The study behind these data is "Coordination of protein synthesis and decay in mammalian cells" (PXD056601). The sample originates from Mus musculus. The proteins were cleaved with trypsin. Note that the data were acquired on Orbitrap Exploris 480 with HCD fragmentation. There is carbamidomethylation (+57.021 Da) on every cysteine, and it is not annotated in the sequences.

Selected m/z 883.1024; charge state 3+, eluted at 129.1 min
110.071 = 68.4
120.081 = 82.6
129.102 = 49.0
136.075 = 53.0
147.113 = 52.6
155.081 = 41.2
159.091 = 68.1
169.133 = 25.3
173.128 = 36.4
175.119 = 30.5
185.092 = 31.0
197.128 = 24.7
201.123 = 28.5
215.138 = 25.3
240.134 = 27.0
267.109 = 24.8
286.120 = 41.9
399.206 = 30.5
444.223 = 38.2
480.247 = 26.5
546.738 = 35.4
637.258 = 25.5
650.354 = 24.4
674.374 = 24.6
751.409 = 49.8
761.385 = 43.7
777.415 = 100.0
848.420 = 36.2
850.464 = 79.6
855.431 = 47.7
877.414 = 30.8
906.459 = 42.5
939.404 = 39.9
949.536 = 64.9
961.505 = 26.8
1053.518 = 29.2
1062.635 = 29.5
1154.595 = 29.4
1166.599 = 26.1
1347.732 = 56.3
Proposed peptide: DDCFNVTLQPPVGELLSPVAMSEK with an M+1 precursor (35%); else anything else (65%)
Fragment assignments: 120.081 [imm F], 129.102 [y1-H2O+], 147.113 [y1+], 399.206 [PVAM internal], 480.247 [PPVGE internal], 761.385 [y7+], 777.415 [y15++], 848.420 [y8+], 961.505 [y9+]